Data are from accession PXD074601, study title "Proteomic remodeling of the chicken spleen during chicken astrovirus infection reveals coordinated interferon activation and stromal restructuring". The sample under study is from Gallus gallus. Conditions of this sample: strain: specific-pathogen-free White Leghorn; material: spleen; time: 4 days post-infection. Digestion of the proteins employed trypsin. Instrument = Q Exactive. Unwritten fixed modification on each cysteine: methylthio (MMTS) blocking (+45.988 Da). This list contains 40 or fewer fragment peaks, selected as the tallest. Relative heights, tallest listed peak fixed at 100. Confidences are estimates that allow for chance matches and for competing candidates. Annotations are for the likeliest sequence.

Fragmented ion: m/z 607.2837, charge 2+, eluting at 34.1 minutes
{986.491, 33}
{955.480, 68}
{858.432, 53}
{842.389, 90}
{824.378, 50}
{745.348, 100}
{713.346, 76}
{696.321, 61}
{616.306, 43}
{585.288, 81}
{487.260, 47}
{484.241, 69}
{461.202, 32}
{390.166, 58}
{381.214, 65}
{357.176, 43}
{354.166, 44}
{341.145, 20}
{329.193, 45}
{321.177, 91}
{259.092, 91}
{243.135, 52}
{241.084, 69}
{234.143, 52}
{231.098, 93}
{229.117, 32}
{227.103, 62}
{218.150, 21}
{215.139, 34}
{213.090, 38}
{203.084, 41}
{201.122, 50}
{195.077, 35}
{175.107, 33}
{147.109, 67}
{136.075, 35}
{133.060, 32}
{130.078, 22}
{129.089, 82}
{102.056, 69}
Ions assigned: [(234.143, "y2"), (321.177, "y3"), (484.241, "y4"), (585.288, "y5"), (713.346, "y6"), (357.176, "y6++"), (842.389, "y7"), (955.480, "y8"), (259.092, "b2"), (696.321, "y6-NH3"), (824.378, "y7-H2O"), (241.084, "b2-H2O"), (354.166, "b3-H2O"), (102.056, "a1"), (231.098, "a2"), (215.139, "int. EL-CO"), (243.135, "int. EL"), (136.075, "Y immonium")]
What it could be: {"EELEQTYSSK": "99%"}
Mods: none | Mass error: +1.5 ppm | Matched intensity: 54% | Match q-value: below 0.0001 | Species: Gallus gallus | Stretches of unproven order: S9-K10